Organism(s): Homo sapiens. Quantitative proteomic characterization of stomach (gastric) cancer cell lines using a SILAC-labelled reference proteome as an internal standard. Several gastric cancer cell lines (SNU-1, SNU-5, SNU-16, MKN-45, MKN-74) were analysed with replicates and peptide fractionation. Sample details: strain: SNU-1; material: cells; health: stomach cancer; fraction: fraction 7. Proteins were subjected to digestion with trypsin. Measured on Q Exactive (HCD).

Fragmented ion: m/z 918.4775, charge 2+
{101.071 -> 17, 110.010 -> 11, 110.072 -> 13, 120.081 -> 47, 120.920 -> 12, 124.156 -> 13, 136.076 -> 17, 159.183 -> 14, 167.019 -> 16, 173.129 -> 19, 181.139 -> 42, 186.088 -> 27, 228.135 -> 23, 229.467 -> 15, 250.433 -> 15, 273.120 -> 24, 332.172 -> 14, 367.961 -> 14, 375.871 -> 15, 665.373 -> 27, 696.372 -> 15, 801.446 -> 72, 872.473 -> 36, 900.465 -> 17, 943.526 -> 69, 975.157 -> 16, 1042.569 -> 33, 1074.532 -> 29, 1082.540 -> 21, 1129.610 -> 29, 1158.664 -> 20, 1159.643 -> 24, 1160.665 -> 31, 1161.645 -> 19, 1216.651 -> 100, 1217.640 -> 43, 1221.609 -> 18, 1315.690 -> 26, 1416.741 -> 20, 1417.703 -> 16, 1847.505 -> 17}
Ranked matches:
  ANSFTVSSVAAPSWLHR(+6) [99%]
Molecular formula: C76[13C]6H124N24O24
Calculated monoisotopic mass: 1834.9422 Da
Error: -0.9 ppm
Explained intensity: 48%
Bonds covered: 10 of 16
Order not shown by the fragments: A1-N2, T5-V6, P12-H16
Peak annotations: 1216.65 y11, 801.45 y6, 943.53 y8, 120.08 immonium F, 181.14 y1, 872.47 y7, 1042.57 y9, 1129.61 y10, 186.09 b2, 273.12 b3, 1416.74 y13, 110.07 immonium H